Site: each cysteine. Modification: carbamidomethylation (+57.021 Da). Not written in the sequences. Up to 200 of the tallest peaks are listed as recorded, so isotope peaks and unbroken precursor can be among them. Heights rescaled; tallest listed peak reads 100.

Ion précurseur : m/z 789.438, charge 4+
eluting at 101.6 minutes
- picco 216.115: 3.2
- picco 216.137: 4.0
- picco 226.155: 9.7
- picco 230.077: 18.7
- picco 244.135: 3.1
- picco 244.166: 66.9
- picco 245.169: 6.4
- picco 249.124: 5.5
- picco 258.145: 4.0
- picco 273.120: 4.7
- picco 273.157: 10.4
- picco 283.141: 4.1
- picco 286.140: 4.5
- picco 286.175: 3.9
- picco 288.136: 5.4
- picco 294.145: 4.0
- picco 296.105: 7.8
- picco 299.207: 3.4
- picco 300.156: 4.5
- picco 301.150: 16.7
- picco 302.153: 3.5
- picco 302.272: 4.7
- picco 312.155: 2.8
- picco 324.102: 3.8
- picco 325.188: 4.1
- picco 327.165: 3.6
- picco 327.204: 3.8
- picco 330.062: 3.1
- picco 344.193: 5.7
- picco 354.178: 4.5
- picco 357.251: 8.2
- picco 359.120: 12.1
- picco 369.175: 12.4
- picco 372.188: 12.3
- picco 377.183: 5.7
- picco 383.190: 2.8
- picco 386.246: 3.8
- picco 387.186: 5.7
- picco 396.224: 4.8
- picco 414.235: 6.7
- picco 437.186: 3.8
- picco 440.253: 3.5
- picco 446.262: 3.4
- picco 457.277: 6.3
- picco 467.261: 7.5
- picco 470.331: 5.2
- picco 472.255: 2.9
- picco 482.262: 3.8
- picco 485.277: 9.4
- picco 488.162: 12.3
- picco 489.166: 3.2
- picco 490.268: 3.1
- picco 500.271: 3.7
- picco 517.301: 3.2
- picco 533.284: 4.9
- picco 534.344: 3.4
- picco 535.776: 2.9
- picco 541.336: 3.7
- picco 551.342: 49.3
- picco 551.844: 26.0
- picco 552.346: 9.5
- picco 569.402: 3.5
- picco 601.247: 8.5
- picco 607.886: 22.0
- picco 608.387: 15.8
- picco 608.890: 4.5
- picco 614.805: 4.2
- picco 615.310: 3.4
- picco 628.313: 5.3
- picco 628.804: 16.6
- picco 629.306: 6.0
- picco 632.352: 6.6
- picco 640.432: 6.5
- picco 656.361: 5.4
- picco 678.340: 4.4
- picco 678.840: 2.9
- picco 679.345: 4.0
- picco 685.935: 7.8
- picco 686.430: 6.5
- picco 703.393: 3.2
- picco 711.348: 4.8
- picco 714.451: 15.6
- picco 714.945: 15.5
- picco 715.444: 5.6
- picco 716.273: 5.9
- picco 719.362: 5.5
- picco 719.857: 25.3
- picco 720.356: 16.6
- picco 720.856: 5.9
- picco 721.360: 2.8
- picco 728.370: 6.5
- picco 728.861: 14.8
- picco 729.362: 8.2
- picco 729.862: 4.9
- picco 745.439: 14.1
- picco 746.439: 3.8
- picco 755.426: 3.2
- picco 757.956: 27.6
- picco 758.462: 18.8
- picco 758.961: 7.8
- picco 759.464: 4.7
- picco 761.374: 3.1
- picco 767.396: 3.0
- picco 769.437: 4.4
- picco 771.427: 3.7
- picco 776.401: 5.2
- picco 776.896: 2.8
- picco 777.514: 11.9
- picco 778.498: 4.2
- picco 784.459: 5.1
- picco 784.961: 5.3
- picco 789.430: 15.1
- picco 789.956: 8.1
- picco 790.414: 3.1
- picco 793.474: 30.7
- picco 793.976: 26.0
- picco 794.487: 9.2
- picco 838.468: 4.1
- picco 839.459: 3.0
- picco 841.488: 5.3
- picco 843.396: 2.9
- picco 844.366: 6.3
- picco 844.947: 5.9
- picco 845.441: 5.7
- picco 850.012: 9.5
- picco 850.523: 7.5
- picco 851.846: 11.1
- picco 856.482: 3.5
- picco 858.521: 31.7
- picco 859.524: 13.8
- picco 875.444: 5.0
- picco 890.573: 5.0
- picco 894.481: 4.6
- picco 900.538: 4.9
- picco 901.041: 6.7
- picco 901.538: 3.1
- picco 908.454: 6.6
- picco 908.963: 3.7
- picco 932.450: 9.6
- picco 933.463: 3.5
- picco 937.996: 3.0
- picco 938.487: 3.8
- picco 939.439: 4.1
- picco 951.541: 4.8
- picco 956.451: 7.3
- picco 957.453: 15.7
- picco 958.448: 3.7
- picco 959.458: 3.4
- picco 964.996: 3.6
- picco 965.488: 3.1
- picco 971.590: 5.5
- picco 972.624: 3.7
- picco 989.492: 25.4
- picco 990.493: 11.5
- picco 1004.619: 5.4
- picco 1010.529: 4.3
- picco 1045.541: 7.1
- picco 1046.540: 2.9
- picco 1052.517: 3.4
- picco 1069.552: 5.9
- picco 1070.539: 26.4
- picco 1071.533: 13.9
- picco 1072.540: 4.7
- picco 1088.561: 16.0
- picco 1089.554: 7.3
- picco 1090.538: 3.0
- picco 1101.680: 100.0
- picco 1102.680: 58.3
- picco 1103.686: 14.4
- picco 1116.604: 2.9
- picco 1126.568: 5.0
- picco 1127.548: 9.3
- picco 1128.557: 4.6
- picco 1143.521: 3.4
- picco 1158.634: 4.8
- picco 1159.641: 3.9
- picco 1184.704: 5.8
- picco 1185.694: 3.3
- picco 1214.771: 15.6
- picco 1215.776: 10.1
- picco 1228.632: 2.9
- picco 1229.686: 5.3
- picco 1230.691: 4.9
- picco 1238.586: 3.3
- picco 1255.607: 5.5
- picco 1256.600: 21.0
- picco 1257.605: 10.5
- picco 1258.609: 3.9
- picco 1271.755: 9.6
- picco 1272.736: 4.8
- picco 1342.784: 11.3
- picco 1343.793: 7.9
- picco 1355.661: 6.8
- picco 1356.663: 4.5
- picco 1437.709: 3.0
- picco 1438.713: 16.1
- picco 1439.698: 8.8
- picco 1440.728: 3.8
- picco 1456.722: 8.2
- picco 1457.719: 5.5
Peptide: NDEELN(+0.98)KLLGEVTIASGGVLPNIHAVLLPK
P(correct): 99%
Theoretical neutral mass: 3153.7285 Da
Intensity explained: 60%
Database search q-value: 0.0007
Order not fixed by the main ion series: N1-D2, S16-G17, G18-V19, I23-H24, P29-K30
Peak labels: 226.155 y2-H2O; 230.077 b2; 244.166 y2; 245.169 y2 isotope; 273.120 internal ASGG; 286.140 internal GEV; 286.175 internal TIA; 300.156 internal LGE; 301.150 internal SGGV; 302.153 internal SGGV isotope; 325.188 internal LPN; 327.204 internal GGVL; 357.251 y3; 359.120 b3; 387.186 internal GEVT; 470.331 y4; 488.162 b4; 489.166 b4 isotope; 533.284 internal PNIHA; 535.776 b9²⁺; 551.342 y10²⁺; 551.844 y10²⁺ isotope; 552.346 y10²⁺ 2nd isotope; 569.402 y5; 601.247 b5; 607.886 y11²⁺; 608.387 y11²⁺ isotope; 608.890 y11²⁺ 2nd isotope; 628.804 b11²⁺; 629.306 b11²⁺ isotope; 632.352 internal PNIHAV; 640.432 y6; 678.340 b12²⁺; 678.840 b12²⁺ isotope; 679.345 b12²⁺ 2nd isotope; 685.935 y13²⁺; 716.273 b6; 719.857 b13-H2O²⁺; 720.356 b13-H2O²⁺ isotope; 720.856 b13-H2O²⁺ 2nd isotope; 721.360 b13-H2O²⁺ 3rd isotope; 728.861 b13²⁺; 729.362 b13²⁺ isotope; 729.862 b13²⁺ 2nd isotope; 757.956 y15²⁺; 758.462 y15²⁺ isotope; 758.961 y15²⁺ 2nd isotope; 759.464 y15²⁺ 3rd isotope; 776.401 b14-H2O²⁺; 776.896 b14-H2O²⁺ isotope; 784.459 y16-H2O²⁺; 784.961 y16-H2O²⁺ isotope; 793.474 y16²⁺; 793.976 y16²⁺ isotope; 844.366 b7; 850.012 y17²⁺; 890.573 y8; 900.538 y18²⁺; 901.041 y18²⁺ isotope; 901.538 y18²⁺ 2nd isotope; 939.439 b8-H2O; 957.453 b8; 958.448 b8 isotope; 959.458 b8 2nd isotope; 1004.619 y9; 1052.517 b9-H2O; 1070.539 b9; 1071.533 b9 isotope; 1072.540 b9 2nd isotope; 1101.680 y10; 1102.680 y10 isotope; 1103.686 y10 2nd isotope; 1127.548 b10; 1128.557 b10 isotope; 1214.771 y11; 1215.776 y11 isotope; 1238.586 b11-H2O; 1256.600 b11; 1257.605 b11 isotope; 1258.609 b11 2nd isotope; 1355.661 b12; 1356.663 b12 isotope; 1438.713 b13-H2O; 1439.698 b13-NH3; 1456.722 b13; 1457.719 b13 isotope

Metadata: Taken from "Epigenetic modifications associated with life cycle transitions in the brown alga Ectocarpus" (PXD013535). The sample analysed here came from Ectocarpus siliculosus. Sample conditions: strain: Ec32; material: histones from isolated nuclei; extract: acid-extracted histones, SDS-PAGE gel band, protease digest. Enzymatic digestion was performed using trypsin. MS2 spectra: HCD, acquired on Q Exactive HF-X.